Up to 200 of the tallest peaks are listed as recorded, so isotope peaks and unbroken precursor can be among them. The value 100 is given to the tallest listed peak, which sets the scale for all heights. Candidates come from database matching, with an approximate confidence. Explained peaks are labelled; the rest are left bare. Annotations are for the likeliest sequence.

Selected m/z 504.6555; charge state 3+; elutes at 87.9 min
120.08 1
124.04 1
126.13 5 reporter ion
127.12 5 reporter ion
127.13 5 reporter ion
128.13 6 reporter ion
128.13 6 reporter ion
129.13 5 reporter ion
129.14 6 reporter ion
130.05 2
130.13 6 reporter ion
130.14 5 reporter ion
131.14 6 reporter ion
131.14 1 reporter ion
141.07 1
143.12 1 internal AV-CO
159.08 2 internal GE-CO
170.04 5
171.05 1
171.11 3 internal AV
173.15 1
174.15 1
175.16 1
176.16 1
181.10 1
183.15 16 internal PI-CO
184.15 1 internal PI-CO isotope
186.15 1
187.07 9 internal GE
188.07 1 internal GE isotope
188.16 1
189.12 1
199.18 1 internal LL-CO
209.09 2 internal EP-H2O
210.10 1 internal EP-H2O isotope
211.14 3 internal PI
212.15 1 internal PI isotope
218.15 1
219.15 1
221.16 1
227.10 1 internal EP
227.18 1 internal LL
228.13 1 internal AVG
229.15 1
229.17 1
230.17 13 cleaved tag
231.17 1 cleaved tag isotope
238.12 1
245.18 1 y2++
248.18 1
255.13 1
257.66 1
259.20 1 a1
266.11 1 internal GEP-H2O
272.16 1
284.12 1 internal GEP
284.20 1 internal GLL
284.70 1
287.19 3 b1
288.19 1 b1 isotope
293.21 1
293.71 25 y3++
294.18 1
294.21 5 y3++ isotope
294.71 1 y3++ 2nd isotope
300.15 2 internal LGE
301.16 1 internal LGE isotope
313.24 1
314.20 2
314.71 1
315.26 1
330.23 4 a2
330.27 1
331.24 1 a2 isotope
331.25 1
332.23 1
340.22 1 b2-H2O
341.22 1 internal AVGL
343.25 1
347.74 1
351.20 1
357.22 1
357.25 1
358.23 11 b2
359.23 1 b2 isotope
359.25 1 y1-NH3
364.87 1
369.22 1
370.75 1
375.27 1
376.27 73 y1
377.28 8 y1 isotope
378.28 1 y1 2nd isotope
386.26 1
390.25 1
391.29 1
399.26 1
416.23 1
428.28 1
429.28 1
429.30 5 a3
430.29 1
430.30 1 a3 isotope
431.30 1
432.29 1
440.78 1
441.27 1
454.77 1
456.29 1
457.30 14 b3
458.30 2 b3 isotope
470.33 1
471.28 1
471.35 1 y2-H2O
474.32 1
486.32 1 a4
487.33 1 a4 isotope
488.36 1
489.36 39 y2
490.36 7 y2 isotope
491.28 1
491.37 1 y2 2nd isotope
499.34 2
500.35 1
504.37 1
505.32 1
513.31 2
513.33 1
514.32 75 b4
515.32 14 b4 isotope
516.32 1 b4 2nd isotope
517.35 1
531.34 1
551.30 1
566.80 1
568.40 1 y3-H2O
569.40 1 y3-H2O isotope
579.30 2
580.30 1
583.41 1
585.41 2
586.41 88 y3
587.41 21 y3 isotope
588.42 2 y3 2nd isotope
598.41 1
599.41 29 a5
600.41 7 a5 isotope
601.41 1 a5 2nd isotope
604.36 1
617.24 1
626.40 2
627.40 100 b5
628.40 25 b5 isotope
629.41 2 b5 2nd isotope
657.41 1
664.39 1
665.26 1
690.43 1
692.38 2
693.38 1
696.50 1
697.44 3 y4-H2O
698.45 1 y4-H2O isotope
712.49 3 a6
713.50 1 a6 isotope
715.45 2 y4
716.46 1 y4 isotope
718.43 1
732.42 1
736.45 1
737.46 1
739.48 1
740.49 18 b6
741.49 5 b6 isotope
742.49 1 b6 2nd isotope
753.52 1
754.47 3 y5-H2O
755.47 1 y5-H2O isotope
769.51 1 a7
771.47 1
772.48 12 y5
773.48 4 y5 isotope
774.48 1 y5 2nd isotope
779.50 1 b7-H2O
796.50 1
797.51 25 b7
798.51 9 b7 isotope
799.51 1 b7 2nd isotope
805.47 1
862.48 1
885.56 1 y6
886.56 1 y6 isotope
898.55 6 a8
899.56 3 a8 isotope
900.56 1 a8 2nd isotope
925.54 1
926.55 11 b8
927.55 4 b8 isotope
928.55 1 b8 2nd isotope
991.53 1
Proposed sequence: [TMT6plex]-GAVGLLGEPIK[TMT6plex] 99%
Mods: a TMT 6/10/11-plex tag on the N-terminus and a TMT 6/10/11-plex tag on K11; Chemical formula: C64[13C]8H124N14[15N]2O18; Error: -2.8 ppm; Share of listed intensity explained: 93%; Observed mass: 1510.945 Da; Order taken from the database: none

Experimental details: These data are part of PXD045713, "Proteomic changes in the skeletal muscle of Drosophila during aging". Sample species: Drosophila melanogaster. Conditions of this sample: run type: fraction series; strain: w1118; material: thorax (skeletal muscle), male; mixed conditions: age 1 week and 8 weeks; fraction: 1. Protease used: trypsin. Instrument and fragmentation method: Orbitrap Fusion, HCD.